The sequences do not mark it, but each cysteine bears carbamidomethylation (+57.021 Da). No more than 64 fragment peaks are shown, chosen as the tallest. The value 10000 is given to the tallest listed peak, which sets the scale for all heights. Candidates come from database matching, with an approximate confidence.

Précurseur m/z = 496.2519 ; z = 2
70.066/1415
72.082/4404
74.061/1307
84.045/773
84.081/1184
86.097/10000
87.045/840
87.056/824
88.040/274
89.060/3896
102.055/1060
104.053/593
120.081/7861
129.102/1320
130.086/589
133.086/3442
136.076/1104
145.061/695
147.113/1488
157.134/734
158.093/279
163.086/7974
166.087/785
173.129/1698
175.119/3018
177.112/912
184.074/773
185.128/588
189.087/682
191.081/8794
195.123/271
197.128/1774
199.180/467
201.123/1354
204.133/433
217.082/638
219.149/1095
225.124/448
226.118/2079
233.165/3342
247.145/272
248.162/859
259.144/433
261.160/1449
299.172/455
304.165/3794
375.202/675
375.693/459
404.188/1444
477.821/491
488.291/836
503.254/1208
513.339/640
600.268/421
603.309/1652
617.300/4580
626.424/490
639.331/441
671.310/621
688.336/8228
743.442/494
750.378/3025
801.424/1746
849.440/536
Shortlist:
#1 SLREMAER	0.80
#2 something else	0.20
Ions assigned: imm. E-H2O 84.045 | imm. L/I 86.097 | imm. E 102.055 | imm. M 104.053 | y1-NH3 158.093 | a2 173.129 | y1 175.119 | b2 201.123 | y2 304.165 | y3 375.202 | b5 617.300 | b6-NH3 671.310 | b6 688.336

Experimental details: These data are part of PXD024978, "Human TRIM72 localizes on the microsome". The sample under study is from Homo sapiens. Proteins were digested with trypsin. Instrument used: Q Exactive. Fragmentation used: HCD.